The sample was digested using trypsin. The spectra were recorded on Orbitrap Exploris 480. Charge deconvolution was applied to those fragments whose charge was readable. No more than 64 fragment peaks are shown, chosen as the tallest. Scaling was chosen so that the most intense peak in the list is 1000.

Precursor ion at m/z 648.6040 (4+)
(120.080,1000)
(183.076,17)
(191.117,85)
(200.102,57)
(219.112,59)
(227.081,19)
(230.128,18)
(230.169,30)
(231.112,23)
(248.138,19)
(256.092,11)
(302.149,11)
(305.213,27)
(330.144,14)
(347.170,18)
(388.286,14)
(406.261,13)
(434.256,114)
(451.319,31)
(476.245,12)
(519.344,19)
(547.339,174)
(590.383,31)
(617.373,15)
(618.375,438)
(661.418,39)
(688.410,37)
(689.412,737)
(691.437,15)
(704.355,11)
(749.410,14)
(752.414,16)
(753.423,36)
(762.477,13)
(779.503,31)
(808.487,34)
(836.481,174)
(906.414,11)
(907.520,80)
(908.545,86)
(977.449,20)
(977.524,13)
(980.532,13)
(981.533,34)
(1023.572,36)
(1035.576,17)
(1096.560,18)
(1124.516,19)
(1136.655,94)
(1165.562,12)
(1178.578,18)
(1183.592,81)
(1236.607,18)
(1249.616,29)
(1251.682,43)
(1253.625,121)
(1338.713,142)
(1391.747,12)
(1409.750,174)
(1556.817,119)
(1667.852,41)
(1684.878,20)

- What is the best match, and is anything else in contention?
  (+304.21)-ELAAFAQFASDLDEATRK(+304.21)
Probability: 99%

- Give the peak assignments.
  Imm-F at 120.08; b4+ at 689.41; b3+ at 618.38; y10+ at 1409.75; b5+ at 836.48; b2+ at 547.34; y9+ at 1338.71; y11+ at 1556.82; b1+ at 434.26; y7+ at 1136.66; y5+ at 908.55; AF-CO internal at 191.12; b6+ at 907.52; AF internal at 219.11; AQ internal at 200.10; y8+ at 1251.68; y12-NH3+ at 1667.85; a4+ at 661.42; y6+ at 1023.57; a5+ at 808.49; a3+ at 590.38; y1+ at 451.32; y4+ at 779.50; whole tag at 305.21; y12+ at 1684.88; a2+ at 519.34; FAQ internal at 347.17; b7+ at 1035.58; y3-NH3+ at 691.44; a1+ at 406.26; y4-NH3+ at 762.48; y10-H2O+ at 1391.75

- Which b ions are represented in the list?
  b1, b2, b3, b4, b5, b6 and b7.

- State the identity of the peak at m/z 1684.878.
  Peak at m/z 1684.878, assigned y12+: the last 12 residues (QFASDLDEATRK), charge 1+.

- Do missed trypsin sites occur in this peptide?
  Yes; the enzyme missed 1, after R17.